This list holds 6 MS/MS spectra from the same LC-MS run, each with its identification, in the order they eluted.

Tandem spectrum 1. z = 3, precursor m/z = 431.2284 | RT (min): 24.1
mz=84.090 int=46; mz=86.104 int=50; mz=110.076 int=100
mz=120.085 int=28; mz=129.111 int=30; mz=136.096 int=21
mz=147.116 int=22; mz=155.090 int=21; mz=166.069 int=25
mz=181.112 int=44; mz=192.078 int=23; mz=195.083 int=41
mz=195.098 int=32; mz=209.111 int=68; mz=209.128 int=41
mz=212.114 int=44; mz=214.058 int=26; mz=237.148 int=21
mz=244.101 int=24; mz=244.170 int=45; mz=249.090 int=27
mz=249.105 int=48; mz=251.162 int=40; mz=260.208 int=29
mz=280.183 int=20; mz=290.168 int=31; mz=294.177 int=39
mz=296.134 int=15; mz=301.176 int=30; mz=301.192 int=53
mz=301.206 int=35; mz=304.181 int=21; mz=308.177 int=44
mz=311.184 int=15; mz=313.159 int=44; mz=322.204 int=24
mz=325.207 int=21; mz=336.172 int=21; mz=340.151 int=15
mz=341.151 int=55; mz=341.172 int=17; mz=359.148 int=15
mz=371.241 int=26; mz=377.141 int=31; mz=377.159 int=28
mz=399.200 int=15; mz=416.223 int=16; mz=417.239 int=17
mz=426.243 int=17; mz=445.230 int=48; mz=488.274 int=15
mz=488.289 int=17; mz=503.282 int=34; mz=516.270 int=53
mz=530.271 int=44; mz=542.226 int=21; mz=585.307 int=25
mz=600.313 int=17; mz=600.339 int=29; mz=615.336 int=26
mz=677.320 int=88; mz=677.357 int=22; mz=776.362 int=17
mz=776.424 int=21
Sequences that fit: {"AHLGHVFNDGPK": 0.90}
Bonds covered: 7 of 11
Species: Helicobacter pylori
Fragment matches: 110.076: imm(H), 120.085: imm(F), 147.116: y1, 181.112: a2, 244.170: y2, 301.192: y3, 304.181: b3-H2O, 308.177: b6++, 399.200: y4-NH3, 416.223: y4, 516.270: b5, 530.271: y5, 615.336: b6, 677.320: y6

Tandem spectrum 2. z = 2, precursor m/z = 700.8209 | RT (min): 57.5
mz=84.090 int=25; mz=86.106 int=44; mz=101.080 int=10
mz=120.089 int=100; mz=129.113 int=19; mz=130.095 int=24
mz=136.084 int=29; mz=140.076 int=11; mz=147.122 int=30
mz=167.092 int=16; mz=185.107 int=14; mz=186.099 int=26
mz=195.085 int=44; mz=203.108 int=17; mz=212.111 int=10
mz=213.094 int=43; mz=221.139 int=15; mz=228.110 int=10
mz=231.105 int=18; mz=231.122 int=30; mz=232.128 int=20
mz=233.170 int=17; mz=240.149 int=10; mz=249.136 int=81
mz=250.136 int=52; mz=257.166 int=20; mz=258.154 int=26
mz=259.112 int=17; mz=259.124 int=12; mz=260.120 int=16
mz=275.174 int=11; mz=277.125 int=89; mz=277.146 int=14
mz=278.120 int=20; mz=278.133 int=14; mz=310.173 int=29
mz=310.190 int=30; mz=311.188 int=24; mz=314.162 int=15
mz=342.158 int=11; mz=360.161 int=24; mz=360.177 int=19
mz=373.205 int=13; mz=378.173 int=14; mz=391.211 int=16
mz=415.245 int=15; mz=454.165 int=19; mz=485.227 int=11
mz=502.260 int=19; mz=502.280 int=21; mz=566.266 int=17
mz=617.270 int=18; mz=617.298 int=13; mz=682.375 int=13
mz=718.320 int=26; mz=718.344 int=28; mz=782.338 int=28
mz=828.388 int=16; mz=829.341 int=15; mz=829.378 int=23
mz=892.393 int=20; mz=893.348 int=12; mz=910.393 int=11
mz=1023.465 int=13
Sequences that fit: {"ETFLQTDSGM[Oxidation]QK": 0.90}
Bonds covered: 5 of 11
Fragment matches: 275.174: y2, 360.161: b3-H2O, 378.173: b3, 566.266: y5, 718.344: y7-CH4SO, 782.338: y7, 892.393: y8-H2O, 910.393: y8, 1023.465: y9

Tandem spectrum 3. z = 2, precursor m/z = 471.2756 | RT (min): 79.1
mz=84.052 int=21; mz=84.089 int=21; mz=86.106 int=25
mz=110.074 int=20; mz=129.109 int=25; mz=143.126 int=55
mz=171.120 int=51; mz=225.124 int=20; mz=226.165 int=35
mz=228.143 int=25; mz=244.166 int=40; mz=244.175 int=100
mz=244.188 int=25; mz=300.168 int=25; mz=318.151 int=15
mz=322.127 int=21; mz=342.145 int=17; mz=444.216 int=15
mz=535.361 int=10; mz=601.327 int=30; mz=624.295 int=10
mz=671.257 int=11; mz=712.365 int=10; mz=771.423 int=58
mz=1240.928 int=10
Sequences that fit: {"AVGIEIDPK": 0.90}
Bonds covered: 3 of 8
Fragment matches: 244.166: y2, 601.327: y5, 771.423: y7

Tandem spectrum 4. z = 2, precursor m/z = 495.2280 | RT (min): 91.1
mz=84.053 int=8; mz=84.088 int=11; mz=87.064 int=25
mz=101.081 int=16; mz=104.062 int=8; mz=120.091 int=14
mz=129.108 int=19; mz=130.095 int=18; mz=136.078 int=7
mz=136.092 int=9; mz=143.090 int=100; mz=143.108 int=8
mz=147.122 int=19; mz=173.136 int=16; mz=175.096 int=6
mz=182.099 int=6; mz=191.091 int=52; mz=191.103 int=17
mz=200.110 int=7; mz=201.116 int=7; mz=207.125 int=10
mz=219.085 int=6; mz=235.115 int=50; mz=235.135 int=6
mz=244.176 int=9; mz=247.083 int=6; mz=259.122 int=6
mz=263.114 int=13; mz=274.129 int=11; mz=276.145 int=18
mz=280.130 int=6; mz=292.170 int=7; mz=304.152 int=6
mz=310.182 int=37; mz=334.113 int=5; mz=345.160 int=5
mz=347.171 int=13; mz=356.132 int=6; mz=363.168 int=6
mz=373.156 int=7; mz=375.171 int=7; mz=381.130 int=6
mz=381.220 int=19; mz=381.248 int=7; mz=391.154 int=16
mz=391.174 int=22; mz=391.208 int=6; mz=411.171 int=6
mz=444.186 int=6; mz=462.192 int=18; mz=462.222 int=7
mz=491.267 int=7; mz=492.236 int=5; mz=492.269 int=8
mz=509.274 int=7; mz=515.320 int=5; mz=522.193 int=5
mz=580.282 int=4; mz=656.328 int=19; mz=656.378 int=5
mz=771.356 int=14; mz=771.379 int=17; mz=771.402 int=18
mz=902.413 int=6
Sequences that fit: {"SMDFQAYK": 0.90}
Bonds covered: 6 of 7
Species: Helicobacter pylori
Fragment matches: 136.078: imm(Y), 219.085: b2, 292.170: y2-H2O, 310.182: y2, 334.113: b3, 381.220: y3, 491.267: y4-H2O, 492.236: y4-NH3, 509.274: y4, 656.328: y5, 771.379: y6, 902.413: y7

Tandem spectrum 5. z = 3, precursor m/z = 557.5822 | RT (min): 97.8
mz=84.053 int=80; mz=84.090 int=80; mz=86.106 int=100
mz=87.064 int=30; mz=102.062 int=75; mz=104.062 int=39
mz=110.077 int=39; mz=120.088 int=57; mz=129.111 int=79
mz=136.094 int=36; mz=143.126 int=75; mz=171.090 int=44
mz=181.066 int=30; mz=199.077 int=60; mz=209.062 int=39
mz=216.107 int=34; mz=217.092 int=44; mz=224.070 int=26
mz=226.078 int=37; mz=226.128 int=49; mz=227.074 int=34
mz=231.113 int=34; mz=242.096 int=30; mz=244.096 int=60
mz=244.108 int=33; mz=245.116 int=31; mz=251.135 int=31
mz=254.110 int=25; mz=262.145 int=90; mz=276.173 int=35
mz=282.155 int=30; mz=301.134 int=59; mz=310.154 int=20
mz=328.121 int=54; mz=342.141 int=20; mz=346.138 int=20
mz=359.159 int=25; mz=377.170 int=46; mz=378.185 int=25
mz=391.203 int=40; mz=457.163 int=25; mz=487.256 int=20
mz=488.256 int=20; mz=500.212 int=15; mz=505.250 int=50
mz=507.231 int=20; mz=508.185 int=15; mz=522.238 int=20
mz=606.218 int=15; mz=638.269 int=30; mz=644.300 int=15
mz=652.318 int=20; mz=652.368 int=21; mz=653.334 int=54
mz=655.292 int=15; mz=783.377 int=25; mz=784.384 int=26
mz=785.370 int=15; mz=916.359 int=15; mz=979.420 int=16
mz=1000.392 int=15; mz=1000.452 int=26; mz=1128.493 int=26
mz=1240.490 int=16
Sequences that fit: {"NEGIEESEMFKDDK": 0.90}
Bonds covered: 6 of 13
Fragment matches: 244.096: b2, 245.116: y2-NH3, 262.145: y2, 359.159: y3-H2O, 377.170: y3, 487.256: y4-H2O, 652.318: y5, 783.377: y6, 1128.493: y9, 1240.490: y10-NH3

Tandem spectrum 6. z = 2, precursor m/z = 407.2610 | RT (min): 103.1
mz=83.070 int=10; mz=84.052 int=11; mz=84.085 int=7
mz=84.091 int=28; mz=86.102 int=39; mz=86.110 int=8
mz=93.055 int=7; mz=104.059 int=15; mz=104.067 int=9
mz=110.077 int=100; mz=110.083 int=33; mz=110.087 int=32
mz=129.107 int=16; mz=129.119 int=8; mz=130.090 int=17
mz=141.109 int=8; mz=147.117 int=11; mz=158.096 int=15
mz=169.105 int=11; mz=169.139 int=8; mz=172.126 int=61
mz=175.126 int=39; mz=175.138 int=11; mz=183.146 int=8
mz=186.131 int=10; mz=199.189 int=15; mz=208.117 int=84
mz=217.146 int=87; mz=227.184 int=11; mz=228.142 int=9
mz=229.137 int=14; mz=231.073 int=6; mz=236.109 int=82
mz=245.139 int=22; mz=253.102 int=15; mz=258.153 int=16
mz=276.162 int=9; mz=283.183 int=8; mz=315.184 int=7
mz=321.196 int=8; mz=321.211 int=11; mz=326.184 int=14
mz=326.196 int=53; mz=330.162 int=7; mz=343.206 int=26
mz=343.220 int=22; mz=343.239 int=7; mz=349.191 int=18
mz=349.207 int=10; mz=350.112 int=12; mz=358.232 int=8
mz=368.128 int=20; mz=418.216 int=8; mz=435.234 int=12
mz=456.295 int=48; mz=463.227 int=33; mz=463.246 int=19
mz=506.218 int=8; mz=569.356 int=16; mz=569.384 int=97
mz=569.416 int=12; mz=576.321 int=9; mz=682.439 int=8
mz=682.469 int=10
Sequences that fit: {"MIIIPAR": 0.90}
Bonds covered: 4 of 6
Species: Helicobacter pylori
Fragment matches: 326.184: y3-NH3, 343.206: y3, 456.295: y4, 569.384: y5, 682.469: y6

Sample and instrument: Experimental condition: organism: Helicobacter pylori. The protease here was trypsin.